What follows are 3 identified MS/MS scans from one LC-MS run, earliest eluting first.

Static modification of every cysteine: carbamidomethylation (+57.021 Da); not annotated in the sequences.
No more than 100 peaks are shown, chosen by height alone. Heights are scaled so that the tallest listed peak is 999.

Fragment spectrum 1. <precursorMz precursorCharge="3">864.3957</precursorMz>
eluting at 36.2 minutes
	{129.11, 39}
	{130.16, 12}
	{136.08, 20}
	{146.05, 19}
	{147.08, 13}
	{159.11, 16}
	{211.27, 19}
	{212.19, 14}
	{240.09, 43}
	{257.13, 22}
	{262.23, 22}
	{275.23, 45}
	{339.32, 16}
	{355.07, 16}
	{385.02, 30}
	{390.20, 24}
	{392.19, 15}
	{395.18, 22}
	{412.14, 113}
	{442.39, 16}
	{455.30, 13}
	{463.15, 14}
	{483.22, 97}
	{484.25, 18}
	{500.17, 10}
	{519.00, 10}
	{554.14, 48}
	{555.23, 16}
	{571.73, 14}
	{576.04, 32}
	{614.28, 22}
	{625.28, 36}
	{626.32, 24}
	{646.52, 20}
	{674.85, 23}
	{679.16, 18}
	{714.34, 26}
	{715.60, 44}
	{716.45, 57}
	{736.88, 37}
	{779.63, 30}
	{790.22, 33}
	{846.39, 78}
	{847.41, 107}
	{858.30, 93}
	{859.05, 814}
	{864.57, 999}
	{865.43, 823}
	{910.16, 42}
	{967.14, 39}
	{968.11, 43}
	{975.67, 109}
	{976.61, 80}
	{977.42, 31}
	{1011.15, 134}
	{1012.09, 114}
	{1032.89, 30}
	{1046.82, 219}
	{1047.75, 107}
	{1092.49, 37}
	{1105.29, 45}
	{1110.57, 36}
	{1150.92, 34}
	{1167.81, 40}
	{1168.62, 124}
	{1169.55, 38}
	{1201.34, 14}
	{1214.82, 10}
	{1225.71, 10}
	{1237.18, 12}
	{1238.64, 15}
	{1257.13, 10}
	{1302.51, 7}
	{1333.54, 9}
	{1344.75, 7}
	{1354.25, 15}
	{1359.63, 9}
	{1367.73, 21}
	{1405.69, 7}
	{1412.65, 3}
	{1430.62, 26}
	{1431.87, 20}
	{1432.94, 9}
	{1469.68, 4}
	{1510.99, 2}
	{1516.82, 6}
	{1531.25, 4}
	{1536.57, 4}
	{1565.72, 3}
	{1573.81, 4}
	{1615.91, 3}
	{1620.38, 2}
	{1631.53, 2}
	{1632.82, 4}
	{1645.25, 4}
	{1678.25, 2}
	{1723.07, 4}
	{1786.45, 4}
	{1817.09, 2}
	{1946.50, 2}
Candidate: QQDGAAAMEMQPLKSAEGGDADDKK [secure, 99%]
Measured neutral mass: 2590.165 Da
Peaks accounted for: 240.09 b2-NH3, 257.13 b2, 275.23 y2, 390.20 y3, 412.14 b4-NH3, 483.22 b5-NH3, 484.25 b5-NH3 iso1, 554.14 b6-NH3, 555.23 b6-NH3 iso1, 614.28 a7, 625.28 b7-NH3, 858.30 p-H2O(3+), 910.16 y17(2+), 975.67 y18(2+), 1011.15 y19(2+), 1046.82 y20(2+), 1092.49 y11, 1110.57 y22(2+), 1430.62 y14

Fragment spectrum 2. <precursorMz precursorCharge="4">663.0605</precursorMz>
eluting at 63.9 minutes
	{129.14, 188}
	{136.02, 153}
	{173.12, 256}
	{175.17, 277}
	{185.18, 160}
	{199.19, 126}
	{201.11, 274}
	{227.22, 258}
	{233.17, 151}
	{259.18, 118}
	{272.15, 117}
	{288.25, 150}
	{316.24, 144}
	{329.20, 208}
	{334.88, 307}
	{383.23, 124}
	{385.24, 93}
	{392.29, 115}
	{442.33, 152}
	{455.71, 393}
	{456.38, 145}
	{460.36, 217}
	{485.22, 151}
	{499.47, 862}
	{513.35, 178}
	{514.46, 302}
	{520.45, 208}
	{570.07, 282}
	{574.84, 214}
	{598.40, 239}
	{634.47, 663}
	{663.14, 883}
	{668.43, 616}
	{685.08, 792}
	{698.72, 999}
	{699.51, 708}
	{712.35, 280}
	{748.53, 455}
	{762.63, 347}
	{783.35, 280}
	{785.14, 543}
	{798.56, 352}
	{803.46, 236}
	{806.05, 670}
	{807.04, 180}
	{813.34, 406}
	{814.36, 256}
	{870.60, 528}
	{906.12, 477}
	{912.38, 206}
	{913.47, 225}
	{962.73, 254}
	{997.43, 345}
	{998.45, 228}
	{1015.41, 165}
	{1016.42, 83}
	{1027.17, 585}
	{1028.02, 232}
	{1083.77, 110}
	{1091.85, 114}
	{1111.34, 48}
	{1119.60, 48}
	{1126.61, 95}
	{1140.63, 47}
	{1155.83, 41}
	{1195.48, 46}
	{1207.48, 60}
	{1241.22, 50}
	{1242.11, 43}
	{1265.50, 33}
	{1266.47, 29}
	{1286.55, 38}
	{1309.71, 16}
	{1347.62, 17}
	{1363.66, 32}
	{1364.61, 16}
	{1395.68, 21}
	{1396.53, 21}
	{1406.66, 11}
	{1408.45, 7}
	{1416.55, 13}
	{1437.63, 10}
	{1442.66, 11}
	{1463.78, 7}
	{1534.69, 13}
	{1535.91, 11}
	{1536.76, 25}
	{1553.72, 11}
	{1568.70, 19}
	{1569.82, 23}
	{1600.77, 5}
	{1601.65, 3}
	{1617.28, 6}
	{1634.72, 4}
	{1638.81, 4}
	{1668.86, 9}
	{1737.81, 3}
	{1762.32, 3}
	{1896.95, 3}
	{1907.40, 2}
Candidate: SPEAPGRLEEEAEEAAAEDPEIGPR [secure, 99%]
Measured neutral mass: 2648.213 Da
Peaks accounted for: 175.17 y1, 185.18 b2, 272.15 y2, 329.20 y3, 334.88 y6(2+), 385.24 b4, 392.29 y7(2+), 442.33 y4, 598.40 b11(2+), 668.43 y6, 698.72 b13(2+), 762.63 b14(2+), 783.35 y7, 798.56 b15(2+), 912.38 y8, 1195.48 b11, 1395.68 b13, 1396.53 b13 iso1, 1737.81 b17

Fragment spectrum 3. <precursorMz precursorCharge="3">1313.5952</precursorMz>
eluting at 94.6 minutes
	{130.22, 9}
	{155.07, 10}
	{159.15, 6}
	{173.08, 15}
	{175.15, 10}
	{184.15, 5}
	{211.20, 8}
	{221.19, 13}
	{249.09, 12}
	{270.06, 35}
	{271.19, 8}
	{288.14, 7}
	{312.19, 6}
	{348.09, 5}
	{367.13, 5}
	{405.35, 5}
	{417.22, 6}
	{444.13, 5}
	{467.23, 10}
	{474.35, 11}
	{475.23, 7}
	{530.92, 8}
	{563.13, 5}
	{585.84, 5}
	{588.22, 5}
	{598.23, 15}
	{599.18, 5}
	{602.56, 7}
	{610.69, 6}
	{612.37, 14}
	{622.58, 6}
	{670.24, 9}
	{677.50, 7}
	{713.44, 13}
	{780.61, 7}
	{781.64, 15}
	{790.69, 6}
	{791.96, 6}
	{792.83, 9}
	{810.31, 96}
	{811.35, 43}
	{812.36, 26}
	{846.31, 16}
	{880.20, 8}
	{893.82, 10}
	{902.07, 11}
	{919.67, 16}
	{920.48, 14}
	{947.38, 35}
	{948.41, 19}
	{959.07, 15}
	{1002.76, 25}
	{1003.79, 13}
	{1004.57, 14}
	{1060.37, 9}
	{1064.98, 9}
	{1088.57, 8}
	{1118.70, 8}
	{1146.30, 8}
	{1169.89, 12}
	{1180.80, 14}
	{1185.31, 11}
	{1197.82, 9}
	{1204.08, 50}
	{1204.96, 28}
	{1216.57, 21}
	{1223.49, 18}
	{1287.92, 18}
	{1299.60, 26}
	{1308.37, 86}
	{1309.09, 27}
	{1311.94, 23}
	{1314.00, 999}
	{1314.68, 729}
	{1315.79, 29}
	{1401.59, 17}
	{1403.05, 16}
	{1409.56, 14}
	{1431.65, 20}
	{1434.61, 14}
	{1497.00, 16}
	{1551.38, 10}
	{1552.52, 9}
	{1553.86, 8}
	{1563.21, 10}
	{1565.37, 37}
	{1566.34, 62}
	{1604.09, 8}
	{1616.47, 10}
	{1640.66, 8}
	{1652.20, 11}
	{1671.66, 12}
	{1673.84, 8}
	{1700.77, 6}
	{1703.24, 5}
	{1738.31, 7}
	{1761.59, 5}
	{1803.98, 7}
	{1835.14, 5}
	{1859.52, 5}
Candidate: LTDFGAARELEDDEQFVSLYGTEEYLHPDMYER [secure, 99%]
Measured neutral mass: 3937.764 Da
Peaks accounted for: 175.15 y1, 312.19 b3-H2O, 467.23 y3, 474.35 y7(2+), 530.92 y8(2+), 598.23 y4, 599.18 y4 iso1, 602.56 b11(2+), 612.37 y9(2+), 713.44 y5, 791.96 y12(2+), 810.31 y6, 811.35 y6 iso1, 902.07 y14(2+), 919.67 b16(2+), 947.38 y7, 948.41 y7 iso1, 1060.37 y8, 1088.57 y26(3+), 1204.08 y30(3+), 1223.49 y9, 1497.00 b26(2+), 1565.37 b27(2+), 1671.66 b29(2+), 1703.24 y28(2+)

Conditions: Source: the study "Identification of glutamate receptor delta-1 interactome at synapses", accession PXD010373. The sample was prepared from Mus musculus. The study maps proteins that bind the glutamate receptor delta-1 (GluD1) at developing synapses, to explain how it organises inhibitory synapses. GluD1 was immunoprecipitated from synaptic membrane fractions of postnatal day 15 mouse brains in three independent replicates, each compared with a control pull-down using total rabbit IgG. Sample details: strain: Swiss; material: brain synaptic membrane fraction; time: postnatal day 15; extract: immunoprecipitation, on-bead tryptic digest. Digested with trypsin. Recorded with HCD fragmentation (instrument: Orbitrap Fusion Lumos). Fragments were measured at unit resolution, so match them within 0.5 m/z.